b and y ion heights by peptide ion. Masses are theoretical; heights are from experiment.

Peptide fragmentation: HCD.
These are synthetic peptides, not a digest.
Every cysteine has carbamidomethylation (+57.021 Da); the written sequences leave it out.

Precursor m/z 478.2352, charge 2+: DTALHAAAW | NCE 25
751.373  999 <b8+>
739.389  310 <y7+>
680.336  529 <b7+>
668.352  90 <y6+>
609.299  190 <b6+>
555.267  70 <y5+>
538.262  100 <b5+>
420.722  10 <y8++>
376.190  20 <b8++>
370.198  10 <y7++>
340.672  20 <b7++>
288.119  20 <b3+>
276.134  310 <y2+>
217.082  160 <b2+>
205.097  759 <y1+>

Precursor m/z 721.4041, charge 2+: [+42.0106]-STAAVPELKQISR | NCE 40
1211.711  20 <y11+>
1140.674  80 <y10+>
1069.636  90 <y9+>
970.568  829 <y8+>
873.515  70 <y7+>
744.473  180 <y6+>
631.389  80 <y5+>
503.294  80 <y4+>
485.788  120 <y8++>
375.235  40 <y3+>
373.172  340 <b4+>
372.740  10 <y6++>
302.135  999 <b3+>
262.151  40 <y2+>
231.098  100 <b2+>
175.119  70 <y1+>

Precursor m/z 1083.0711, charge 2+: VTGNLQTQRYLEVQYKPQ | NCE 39
1922.013  80 <b16+>
1793.954  30 <y14+>
1630.855  80 <b14+>
1502.796  80 <b13+>
1403.728  320 <b12+>
1274.685  60 <b11+>
1161.601  40 <b10+>
998.538  80 <b9+>
891.457  10 <y7+>
842.437  10 <b8+>
702.367  10 <b12++>
637.846  10 <b11++>
613.330  30 <b6+>
581.304  30 <b10++>
499.773  10 <b9++>
485.272  50 <b5+>
372.188  50 <b4+>
244.129  999 <y2+>
201.123  110 <b2+>
147.076  360 <y1+>

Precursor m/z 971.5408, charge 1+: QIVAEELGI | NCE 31
670.341  739 <b6+>
541.298  300 <b5+>
412.255  549 <b4+>
341.218  789 <b3+>
242.150  999 <b2+>